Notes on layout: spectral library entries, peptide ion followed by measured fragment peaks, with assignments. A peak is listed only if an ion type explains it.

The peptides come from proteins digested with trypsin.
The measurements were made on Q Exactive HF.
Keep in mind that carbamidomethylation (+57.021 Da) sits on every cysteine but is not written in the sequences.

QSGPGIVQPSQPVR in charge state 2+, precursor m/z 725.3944
(101.071 67) (a1)
(127.087 50) (GP-CO internal)
(155.081 89) (GP internal)
(175.119 122) (y1)
(198.087 114) (b2-H2O)
(212.103 64) (GPG internal)
(216.098 88) (b2)
(268.166 64) (PGI internal)
(353.144 51) (b4-NH3)
(354.213 79) (y3-NH3)
(371.240 166) (y3)
(410.166 357) (b5-NH3)
(412.220 47) (VQPS internal)
(522.267 60) (b6-H2O)
(523.252 197) (b6-NH3)
(589.336 73) (y11^2)
(622.321 59) (b7-NH3)
(666.360 56) (y6-NH3)
(683.383 999) (y6)
(716.388 363) (precursor-H2O^2)
(793.431 62) (y7-H2O)
(794.416 109) (y7-NH3)
(811.441 551) (y7)
(910.510 907) (y8)
(1023.596 103) (y9)
(1080.617 116) (y10)
(1177.668 167) (y11)
(1234.690 193) (y12)
(1321.719 48) (y13)
Confidence: 99%

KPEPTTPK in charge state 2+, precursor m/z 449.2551
(101.108 142) (a1)
(129.102 953) (y1-H2O)
(147.113 155) (y1)
(181.097 69) (PT-H2O internal)
(199.107 190) (PT internal)
(209.128 71) (b2-NH3)
(226.155 390) (b2)
(227.102 271) (PE internal)
(244.165 672) (y2)
(282.144 202) (PTT-H2O internal)
(300.155 107) (PTT internal)
(337.186 134) (b3-H2O)
(345.212 129) (y3)
(355.197 86) (b3)
(385.210 184) (y7^2)
(440.743 189) (precursor-NH3^2)
(526.250 144) (PEPTT internal)
(543.314 777) (y5)
(636.335 126) (b6-H2O)
(654.347 384) (b6)
(672.356 163) (y6)
(733.385 76) (b7-H2O)
(769.408 999) (y7)
Confidence: 99%

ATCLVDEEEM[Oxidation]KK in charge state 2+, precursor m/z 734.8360
(129.102 817) (y1-H2O)
(133.043 966) (imm C(cam))
(145.097 283) (a2)
(147.113 264) (y1)
(173.093 209) (b2)
(275.209 210) (y2)
(315.112 999) (b3-H2O)
(333.123 702) (b3)
(422.247 197) (y3)
(446.206 387) (b4)
(551.291 183) (y4)
(745.375 210) (y6-CH4SO)
(809.374 334) (y6)
(860.398 780) (y7-CH4SO)
(924.395 854) (y7)
(959.462 700) (y8-CH4SO)
(1023.463 809) (y8)
(1072.545 473) (y9-CH4SO)
(1136.549 359) (y9)
Confidence: 99%

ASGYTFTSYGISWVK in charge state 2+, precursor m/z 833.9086
(120.081 374) (imm F)
(129.102 159) (y1-H2O)
(130.086 121) (y1-NH3)
(131.081 94) (a2)
(136.076 999) (imm Y)
(147.113 246) (y1)
(159.076 168) (b2)
(159.092 147) (imm W)
(198.087 334) (b3-H2O)
(201.123 204) (IS internal)
(216.097 110) (b3)
(221.128 115) (TF-CO internal)
(246.181 197) (y2)
(249.123 128) (TF internal)
(274.119 144) (SW internal)
(304.128 97) (GYT-H2O internal)
(308.124 102) (SGY internal)
(322.141 96) (GYT internal)
(409.171 90) (SGYT internal)
(432.260 217) (y3)
(462.198 92) (b5-H2O)
(519.293 479) (y4)
(609.271 98) (b6-H2O)
(632.377 87) (y5)
(689.399 307) (y6)
(852.460 269) (y7)
(939.492 443) (y8)
(1040.542 580) (y9)
(1187.611 423) (y10)
(1288.657 366) (y11)
Confidence: 99%

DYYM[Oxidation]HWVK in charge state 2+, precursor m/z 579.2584
(110.071 201) (imm H)
(129.102 506) (y1-H2O)
(130.086 260) (y1-NH3)
(136.076 811) (imm Y)
(147.113 386) (y1)
(159.091 104) (imm W)
(251.102 999) (a2)
(279.097 151) (b2)
(432.260 134) (y3)
(569.323 177) (y4)
(652.352 124) (y5-CH4SO)
(716.353 138) (y5)
(815.422 215) (y6-CH4SO)
(879.411 123) (y6)
Confidence: 99%